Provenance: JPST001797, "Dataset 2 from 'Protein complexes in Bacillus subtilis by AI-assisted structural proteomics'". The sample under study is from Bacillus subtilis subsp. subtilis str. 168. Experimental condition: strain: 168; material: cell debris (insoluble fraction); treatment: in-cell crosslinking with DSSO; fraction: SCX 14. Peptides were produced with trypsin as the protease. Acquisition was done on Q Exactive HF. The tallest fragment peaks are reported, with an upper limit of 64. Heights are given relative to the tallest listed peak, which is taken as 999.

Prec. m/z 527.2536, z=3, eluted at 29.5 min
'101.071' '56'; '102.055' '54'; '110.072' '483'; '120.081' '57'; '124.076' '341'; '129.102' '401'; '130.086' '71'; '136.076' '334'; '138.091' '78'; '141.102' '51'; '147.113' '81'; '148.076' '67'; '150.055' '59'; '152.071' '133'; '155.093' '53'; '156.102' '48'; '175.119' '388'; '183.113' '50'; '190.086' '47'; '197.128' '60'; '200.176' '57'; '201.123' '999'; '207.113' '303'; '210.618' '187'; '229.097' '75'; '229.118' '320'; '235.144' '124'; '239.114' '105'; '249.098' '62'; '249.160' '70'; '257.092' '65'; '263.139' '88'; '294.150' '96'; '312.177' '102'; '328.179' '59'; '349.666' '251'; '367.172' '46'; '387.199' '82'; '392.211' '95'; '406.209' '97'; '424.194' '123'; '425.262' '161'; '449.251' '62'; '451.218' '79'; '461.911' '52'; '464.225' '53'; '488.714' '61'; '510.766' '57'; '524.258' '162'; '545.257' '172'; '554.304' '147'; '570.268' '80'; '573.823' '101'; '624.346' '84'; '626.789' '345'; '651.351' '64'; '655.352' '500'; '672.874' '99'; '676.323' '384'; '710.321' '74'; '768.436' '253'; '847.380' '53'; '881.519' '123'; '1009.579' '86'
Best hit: DIVYIEHADHPDR (0.99)
PTMs: none | Theoretical neutral mass: 1578.7427 Da | Mass error: -2.3 ppm | Protein match: Isoleucine--tRNA ligase (ileS, Q45477) | Taxon: Bacillus subtilis | Neutral mass: 1578.739 Da | Residues the ladder does not order: D1-I2, A8-D9, P11-D12
Peak labels:
- 102.055: imm(E)
- 110.072: imm(H)
- 136.076: imm(Y)
- 175.119: y1
- 201.123: a2
- 229.118: b2
- 235.144: int(VY-28)
- 263.139: int(VY)
- 387.199: y3
- 424.194: y7^2
- 451.218: y11^3
- 488.714: y8^2
- 524.258: y4
- 545.257: y9^2
- 626.789: y10^2
- 676.323: y11^2
- 710.321: y6
- 847.380: y7